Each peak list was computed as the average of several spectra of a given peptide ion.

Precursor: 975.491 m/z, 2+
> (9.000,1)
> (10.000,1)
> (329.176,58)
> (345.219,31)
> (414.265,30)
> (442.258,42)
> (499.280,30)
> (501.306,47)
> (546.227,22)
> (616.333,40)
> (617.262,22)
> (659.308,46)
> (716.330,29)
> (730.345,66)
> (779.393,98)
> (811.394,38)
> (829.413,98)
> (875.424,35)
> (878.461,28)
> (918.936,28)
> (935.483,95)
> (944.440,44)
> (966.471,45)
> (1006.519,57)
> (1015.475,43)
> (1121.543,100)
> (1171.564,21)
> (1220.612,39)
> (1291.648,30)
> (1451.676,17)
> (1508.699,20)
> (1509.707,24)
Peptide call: ISGALGC(cam)AVDAGVYDGVVAR (confidence 99%)
Mods: carbamidomethylation on C7; Molecular formula: C83H136N24O28S; Share of listed intensity explained: 94%; Stretches of unproven order: G3-A4, G16-V17, V18-R20
Labelled peaks: 1121.543 y11, 779.393 y7, 829.413 b9, 935.483 y9, 730.345 b8, 329.176 b4, 1006.519 y10, 501.306 y5, 659.308 b7, 966.471 precursor-H2O^2, 944.440 b10, 1015.475 b11, 442.258 b5, 616.333 y6, 1220.612 y12, 811.394 y16^2, 875.424 y18^2, 345.219 y3, 414.265 a5, 499.280 b6, 1291.648 y13, 878.461 y8, 918.936 y19^2, 1509.707 y15 iso1, 1171.564 b13, 1508.699 y15, 1451.676 y14

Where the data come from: Source organism: Zea mays. Method used for fragmentation: CID.